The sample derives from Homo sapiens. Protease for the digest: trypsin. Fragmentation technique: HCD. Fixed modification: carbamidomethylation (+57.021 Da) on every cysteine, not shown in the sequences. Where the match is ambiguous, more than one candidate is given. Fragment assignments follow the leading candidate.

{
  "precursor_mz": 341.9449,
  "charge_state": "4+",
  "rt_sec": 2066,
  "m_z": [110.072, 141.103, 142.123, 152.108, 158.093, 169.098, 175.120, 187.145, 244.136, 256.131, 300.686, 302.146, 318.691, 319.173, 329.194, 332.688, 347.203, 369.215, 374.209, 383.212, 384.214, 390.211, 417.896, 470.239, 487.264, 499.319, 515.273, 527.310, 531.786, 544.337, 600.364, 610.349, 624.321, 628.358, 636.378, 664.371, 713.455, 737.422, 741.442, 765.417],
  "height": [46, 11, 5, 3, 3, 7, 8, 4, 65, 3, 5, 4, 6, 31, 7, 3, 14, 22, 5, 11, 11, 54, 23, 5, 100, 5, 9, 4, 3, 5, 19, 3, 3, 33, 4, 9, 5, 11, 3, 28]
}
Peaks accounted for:
175.120	y(1) +R
319.173	y(3) +SG
390.211	y(4) +A
487.264	y(5) +P
244.136	y(5) 2+
624.321	y(6) +H
384.214	y(10) 3+
417.896	y(11) 3+ +T
628.358	b(5)
741.442	b(6) +I
158.093	y(1)-NH3
302.146	y(3)-NH3
470.239	y(5)-NH3
531.786	y(9)-NH3 2+
610.349	b(5)-H2O
187.145	a(2)
600.364	a(5)
141.103	int(PA-CO)
169.098	int(PA)
256.131	int(PAS)
329.194	int(TAR)
515.273	int(TARW)
527.310	int(ARWI)
110.072	immonium H
Peptide call: LTARWIHPASGR - almost certain, 99%
Modifications: none
Molecular formula: C61H97N21O15
Calculated monoisotopic mass: 1363.7473 Da
Mass error: +2.3 ppm
Explained intensity: 77%
Bond coverage: 8 of 11
Protein match: GTP:AMP phosphotransferase AK3, mitochondrial (AK3, Q9UIJ7)
Order not shown by the fragments: A3-W5, S10-G11